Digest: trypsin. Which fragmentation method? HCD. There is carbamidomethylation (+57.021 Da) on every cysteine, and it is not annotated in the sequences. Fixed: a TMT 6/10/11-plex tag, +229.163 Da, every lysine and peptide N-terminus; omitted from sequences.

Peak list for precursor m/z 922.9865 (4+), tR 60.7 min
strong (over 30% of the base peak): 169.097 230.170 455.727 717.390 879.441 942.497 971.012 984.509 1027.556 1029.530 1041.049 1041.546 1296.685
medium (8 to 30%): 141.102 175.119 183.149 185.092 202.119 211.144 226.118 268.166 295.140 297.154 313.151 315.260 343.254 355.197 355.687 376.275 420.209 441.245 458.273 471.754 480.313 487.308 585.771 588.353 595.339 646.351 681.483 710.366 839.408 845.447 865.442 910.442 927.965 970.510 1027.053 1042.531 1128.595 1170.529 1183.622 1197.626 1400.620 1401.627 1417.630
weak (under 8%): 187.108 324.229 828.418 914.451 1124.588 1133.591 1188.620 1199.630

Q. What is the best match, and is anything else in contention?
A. LHDDEAMETEKPLLPSQPAVSPQASTPVSR [0.99]

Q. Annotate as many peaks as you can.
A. 141.10 -> int PA-CO, 169.10 -> int PA, 175.12 -> y1, 183.15 -> int PL-CO, 185.09 -> int PS, 187.11 -> int VS, 211.14 -> int PL, 226.12 -> int QP, 230.17 -> whole tag, 268.17 -> int PAV, 295.14 -> int PSQ-H2O, 297.15 -> int QPA, 313.15 -> int PSQ, 315.26 -> a1, 324.23 -> int PLL, 343.25 -> b1, 355.20 -> int PAVS, 355.69 -> b4^2, 420.21 -> b5^2, 441.25 -> y4-NH3, 455.73 -> b6^2, 458.27 -> y4, 471.75 -> y9^2, 480.31 -> b2, 487.31 -> int EK, 585.77 -> b8^2, 588.35 -> int TEK, 595.34 -> b3, 646.35 -> y6, 681.48 -> int KPLL, 710.37 -> b4, 717.39 -> y7, 828.42 -> y8-NH3, 839.41 -> b5, 845.45 -> y8, 879.44 -> b11^2, 910.44 -> b6, 927.97 -> b12^2, 942.50 -> y9, 984.51 -> b13^2, 1029.53 -> y10, 1041.05 -> b14^2, 1041.55 -> b14^2 M+1, 1124.59 -> b16-NH3^2, 1128.60 -> y11, 1170.53 -> b8, 1188.62 -> b17-NH3^2, 1199.63 -> y12, 1296.69 -> y13, 1400.62 -> b10, 1401.63 -> b10 M+1

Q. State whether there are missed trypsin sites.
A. No.

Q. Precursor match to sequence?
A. The calculated m/z comes out at 922.9869, for an error of -0.4 ppm.

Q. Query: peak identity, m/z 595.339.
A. The peak at m/z 595.339 belongs to b3, i.e. the first 3 residues (LHD), charge 1+.

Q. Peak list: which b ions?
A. b1, b2, b3, b4, b5, b6, b8, b10, b11, b12, b13 and b14.